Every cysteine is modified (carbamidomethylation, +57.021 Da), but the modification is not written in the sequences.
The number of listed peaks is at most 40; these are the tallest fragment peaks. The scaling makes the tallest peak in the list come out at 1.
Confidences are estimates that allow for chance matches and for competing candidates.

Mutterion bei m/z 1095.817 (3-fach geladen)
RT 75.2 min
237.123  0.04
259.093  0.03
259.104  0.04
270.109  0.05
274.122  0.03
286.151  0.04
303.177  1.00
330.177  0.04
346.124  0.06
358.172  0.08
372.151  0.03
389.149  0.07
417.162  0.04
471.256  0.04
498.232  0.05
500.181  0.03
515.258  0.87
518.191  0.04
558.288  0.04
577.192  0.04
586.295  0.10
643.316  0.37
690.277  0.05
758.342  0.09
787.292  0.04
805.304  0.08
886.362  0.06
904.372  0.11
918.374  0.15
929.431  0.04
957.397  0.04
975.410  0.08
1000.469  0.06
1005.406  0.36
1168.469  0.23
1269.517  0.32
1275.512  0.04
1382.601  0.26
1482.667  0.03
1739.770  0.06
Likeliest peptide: ASEECLDVAGNEASIGSNVLTYSCDGAPDQR
Probability correct: 0.99
Modified residues: only the fixed ones
Chemical formula: C132H209N39O55S2
Intensity explained: 94%
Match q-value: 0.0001
Assignments:
237.123  0.04 ?
259.093  0.03 int. EE
259.104  0.04 int. GSN
270.109  0.05 b(3)-18
274.122  0.03 int. CL
286.151  0.04 y(2)-17
303.177  1.00 y(2)
330.177  0.04 ?
346.124  0.06 int. SEE
358.172  0.08 int. GSNV
372.151  0.03 int. AGNE
389.149  0.07 int. CLD
417.162  0.04 b(4)
471.256  0.04 ?
498.232  0.05 y(4)-17
500.181  0.03 ?
515.258  0.87 y(4)
518.191  0.04 int. ECLD
558.288  0.04 ?
577.192  0.04 b(5)
586.295  0.10 y(5)
643.316  0.37 y(6)
690.277  0.05 b(6)
758.342  0.09 y(7)
787.292  0.04 b(7)-18
805.304  0.08 b(7)
886.362  0.06 b(8)-18
904.372  0.11 b(8)
918.374  0.15 y(8)
929.431  0.04 ?
957.397  0.04 b(9)-18
975.410  0.08 b(9)
1000.469  0.06 ?
1005.406  0.36 y(9)
1168.469  0.23 y(10)
1269.517  0.32 y(11)
1275.512  0.04 b(12)
1382.601  0.26 y(12)
1482.667  0.03 ?
1739.770  0.06 y(16)

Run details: Digestion: trypsin. The instrument was Q Exactive.